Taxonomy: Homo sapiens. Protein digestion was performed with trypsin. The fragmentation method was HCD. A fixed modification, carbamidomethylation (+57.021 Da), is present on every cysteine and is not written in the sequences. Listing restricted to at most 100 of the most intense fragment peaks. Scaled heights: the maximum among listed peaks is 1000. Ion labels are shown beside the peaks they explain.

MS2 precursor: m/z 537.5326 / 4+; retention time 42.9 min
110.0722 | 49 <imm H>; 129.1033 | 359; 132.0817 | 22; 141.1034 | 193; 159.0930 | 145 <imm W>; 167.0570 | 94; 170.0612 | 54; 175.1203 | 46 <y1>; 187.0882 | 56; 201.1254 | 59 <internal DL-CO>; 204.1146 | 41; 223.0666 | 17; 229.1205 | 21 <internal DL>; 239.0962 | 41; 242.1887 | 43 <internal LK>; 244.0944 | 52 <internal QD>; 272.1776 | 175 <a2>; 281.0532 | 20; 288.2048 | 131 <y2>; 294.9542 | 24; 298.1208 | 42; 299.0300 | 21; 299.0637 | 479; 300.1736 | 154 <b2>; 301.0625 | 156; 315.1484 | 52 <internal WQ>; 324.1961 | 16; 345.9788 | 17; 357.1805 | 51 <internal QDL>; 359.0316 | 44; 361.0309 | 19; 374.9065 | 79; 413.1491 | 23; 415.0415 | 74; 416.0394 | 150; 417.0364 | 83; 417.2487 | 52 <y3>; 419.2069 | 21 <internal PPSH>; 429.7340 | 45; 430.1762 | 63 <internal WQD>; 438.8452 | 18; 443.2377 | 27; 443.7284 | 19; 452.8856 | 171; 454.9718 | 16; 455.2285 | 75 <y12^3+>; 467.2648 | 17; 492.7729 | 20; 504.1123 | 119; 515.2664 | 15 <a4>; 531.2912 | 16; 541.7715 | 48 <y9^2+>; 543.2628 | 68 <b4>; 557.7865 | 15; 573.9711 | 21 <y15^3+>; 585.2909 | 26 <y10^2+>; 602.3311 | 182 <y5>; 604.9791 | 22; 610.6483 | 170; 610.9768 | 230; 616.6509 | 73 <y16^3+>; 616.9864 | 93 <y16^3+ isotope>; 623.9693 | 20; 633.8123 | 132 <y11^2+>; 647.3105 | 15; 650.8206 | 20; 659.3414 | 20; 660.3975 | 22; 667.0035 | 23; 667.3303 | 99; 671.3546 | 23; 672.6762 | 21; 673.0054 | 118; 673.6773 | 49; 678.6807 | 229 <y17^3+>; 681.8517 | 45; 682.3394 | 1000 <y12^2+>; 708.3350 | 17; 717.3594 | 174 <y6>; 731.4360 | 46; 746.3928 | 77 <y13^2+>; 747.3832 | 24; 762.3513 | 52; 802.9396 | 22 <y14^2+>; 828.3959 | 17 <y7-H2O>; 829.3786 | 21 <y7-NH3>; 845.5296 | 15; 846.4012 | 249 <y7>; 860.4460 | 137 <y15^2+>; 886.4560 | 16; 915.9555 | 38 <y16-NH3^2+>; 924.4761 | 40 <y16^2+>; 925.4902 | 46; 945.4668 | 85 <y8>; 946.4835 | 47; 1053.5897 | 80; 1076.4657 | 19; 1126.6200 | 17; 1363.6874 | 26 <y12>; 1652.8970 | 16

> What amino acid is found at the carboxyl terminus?
R = arginine.

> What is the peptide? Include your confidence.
{"LWQDLKPPSHVEN[Deamidated]GQELR": "99%"}

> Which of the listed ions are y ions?
y1, y2, y3, y5, y6, y7, y8, y9, y10, y11, y12, y13, y14, y15, y16 and y17.